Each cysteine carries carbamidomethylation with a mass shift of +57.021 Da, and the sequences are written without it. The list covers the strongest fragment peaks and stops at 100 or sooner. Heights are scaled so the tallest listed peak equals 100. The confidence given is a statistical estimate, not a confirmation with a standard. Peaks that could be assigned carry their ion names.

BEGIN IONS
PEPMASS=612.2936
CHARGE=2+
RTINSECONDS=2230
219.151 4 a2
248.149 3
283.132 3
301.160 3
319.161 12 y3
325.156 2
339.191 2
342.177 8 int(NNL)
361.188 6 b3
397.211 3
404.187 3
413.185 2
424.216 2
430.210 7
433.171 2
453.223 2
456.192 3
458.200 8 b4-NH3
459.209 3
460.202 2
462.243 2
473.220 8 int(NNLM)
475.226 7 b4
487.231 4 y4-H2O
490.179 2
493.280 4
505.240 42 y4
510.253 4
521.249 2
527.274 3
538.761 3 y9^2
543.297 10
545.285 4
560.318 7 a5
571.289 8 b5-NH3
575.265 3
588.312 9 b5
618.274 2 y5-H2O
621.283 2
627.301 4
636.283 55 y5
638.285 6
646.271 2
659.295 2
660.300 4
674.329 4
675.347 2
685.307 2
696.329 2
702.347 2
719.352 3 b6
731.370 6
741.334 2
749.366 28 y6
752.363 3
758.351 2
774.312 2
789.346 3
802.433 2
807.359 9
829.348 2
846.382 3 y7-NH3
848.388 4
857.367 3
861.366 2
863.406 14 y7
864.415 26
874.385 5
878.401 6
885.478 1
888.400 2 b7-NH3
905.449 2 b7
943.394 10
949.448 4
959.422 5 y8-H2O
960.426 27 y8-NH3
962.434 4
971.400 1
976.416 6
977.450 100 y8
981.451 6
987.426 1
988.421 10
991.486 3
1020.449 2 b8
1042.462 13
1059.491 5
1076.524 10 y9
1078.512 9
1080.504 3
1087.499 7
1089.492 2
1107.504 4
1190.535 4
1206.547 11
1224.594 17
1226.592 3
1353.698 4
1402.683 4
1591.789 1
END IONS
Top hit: FVNNLMWDGK
Posterior probability: 0.99
Share of listed intensity explained: 54% | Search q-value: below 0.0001 | Precursor neutral mass: 1222.573 Da

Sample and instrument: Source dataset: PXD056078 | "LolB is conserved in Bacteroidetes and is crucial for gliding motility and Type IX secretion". Derived from Flavobacterium johnsoniae. Protease used: trypsin. Measured on timsTOF Pro.